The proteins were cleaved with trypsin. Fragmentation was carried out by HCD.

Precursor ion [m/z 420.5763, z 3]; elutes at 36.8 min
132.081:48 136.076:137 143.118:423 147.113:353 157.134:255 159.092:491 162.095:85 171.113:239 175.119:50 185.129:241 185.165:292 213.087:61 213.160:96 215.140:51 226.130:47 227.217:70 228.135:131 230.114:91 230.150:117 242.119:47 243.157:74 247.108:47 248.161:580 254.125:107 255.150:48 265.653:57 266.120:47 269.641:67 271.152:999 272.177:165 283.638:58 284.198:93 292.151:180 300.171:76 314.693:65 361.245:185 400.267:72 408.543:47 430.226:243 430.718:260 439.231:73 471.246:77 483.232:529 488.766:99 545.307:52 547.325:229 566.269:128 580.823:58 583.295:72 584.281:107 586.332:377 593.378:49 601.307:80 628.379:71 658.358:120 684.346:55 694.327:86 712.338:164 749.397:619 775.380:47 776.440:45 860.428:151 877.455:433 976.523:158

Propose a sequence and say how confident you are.
1. VALVQYGERPK	99%

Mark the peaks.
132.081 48 ?
136.076 137 imm Y
143.118 423 a2+
147.113 353 y1+
157.134 255 ?
159.092 491 ?
162.095 85 ?
171.113 239 b2+
175.119 50 ?
185.129 241 ?
185.165 292 ?
213.087 61 ?
213.160 96 ?
215.140 51 ?
226.130 47 ?
227.217 70 ?
228.135 131 ?
230.114 91 ?
230.150 117 ?
242.119 47 ?
243.157 74 ?
247.108 47 ?
248.161 580 ?
254.125 107 ?
255.150 48 ?
265.653 57 ?
266.120 47 ?
269.641 67 ?
271.152 999 ?
272.177 165 ?
283.638 58 ?
284.198 93 b3+
292.151 180 ?
300.171 76 ?
314.693 65 ?
361.245 185 ?
400.267 72 y3+
408.543 47 ?
430.226 243 y7-H2O++
430.718 260 y7-NH3++
439.231 73 y7++
471.246 77 ?
483.232 529 ?
488.766 99 y8++
545.307 52 y9++
547.325 229 ?
566.269 128 ?
580.823 58 y10++
583.295 72 ?
584.281 107 ?
586.332 377 y5+
593.378 49 ?
601.307 80 ?
628.379 71 ?
658.358 120 ?
684.346 55 ?
694.327 86 ?
712.338 164 ?
749.397 619 y6+
775.380 47 ?
776.440 45 ?
860.428 151 y7-NH3+
877.455 433 y7+
976.523 158 y8+
Another precursor seems to contribute: RNPDTQWITK, charge 3, m/z 420.22; its peaks: y2+ 248.161, b2+ 271.152, y3+ 361.245, b4+ 483.232, y4+ 547.325, b5+ 584.281, b6+ 712.338